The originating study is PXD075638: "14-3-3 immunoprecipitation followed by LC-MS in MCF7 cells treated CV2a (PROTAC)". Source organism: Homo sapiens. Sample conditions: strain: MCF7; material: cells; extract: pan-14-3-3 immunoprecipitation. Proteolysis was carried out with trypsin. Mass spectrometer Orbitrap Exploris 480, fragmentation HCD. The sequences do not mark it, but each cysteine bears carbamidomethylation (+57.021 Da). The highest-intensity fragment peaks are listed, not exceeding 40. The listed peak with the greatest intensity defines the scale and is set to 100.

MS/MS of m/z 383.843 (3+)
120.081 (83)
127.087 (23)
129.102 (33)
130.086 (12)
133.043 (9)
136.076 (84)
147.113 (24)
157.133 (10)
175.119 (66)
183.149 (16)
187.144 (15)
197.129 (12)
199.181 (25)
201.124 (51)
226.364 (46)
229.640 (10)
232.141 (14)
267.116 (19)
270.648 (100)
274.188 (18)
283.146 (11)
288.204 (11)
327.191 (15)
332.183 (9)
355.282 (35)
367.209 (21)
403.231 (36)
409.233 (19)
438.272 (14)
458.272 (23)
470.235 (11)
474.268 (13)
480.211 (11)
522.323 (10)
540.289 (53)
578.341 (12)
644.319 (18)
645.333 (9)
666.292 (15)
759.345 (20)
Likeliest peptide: GPCFAFEGHK
Probability: 60%
Close rivals: something unlisted, 40%
Peak assignments:
  120.081 F immonium
  127.087 a2
  129.102 y1-H2O
  130.086 y1-NH3
  133.043 C(cam) immonium
  147.113 y1
  470.235 y4